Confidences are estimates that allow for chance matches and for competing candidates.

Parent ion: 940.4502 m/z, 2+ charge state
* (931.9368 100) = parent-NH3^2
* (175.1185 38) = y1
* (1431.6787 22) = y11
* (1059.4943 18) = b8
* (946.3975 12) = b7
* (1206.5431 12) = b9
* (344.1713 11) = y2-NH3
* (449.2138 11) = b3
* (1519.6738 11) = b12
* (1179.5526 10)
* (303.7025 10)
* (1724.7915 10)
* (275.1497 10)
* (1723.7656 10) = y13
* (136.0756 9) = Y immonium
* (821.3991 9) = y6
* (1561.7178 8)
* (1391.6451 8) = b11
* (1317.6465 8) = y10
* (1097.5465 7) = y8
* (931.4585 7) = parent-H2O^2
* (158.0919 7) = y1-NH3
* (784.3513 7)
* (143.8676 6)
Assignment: RYENGYYLFGQQWR (0.99)
Modifications: none
Calculated mass: 1878.8802 Da
Bonds covered: 10 of 13
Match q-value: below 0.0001
Source protein: Glucosyltransferase-SI (gtfC, P13470)
Residues: 1177-1190
Species: Streptococcus mutans

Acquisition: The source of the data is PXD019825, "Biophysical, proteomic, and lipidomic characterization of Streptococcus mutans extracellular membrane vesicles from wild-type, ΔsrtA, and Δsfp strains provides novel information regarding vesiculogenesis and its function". Organism: Streptococcus mutans serotype C. Digest: trypsin. Instrument | Q Exactive HF.